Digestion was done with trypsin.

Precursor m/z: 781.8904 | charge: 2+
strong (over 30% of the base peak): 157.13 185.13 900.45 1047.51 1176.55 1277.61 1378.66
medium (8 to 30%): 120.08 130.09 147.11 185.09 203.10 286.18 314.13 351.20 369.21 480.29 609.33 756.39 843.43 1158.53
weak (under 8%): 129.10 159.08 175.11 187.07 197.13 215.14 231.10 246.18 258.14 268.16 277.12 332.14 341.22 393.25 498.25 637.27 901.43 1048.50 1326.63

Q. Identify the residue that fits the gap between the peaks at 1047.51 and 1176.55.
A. For a gap of 129.04, the match is glutamate (E), with residue mass 129.04.

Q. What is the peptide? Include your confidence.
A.
* AITTEFGSFESFVK (high, 99%)

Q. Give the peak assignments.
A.
* 147.11 = y1
* 246.18 = y2
* 393.25 = y3
* 480.29 = y4
* 609.33 = y5
* 756.39 = y6
* 843.43 = y7
* 900.45 = y8
* 1047.51 = y9
* 1176.55 = y10
* 1277.61 = y11
* 1378.66 = y12
* 185.13 = b2
* 286.18 = b3
* 129.10 = y1-H2O
* 130.09 = y1-NH3
* 1158.53 = y10-H2O
* 268.16 = b3-H2O
* 369.21 = b4-H2O
* 498.25 = b5-H2O
* 157.13 = a2
* 175.11 = internal TT-CO
* 185.09 = internal TT-H2O
* 197.13 = internal IT-H2O
* 203.10 = internal TT
* 215.14 = internal IT
* 231.10 = internal TE
* 277.12 = internal EF
* 314.13 = internal TTE-H2O
* 332.14 = internal TTE
* 120.08 = imm F

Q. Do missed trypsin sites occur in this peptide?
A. None.

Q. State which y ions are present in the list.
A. y1, y2, y3, y4, y5, y6, y7, y8, y9, y10, y11 and y12.

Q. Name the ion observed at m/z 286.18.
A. The annotation at m/z 286.18 is b3, which stands for the first 3 residues (AIT), charge 1+.

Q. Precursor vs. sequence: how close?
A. The calculated value is m/z 781.8905, and the resulting error is -0.1 ppm.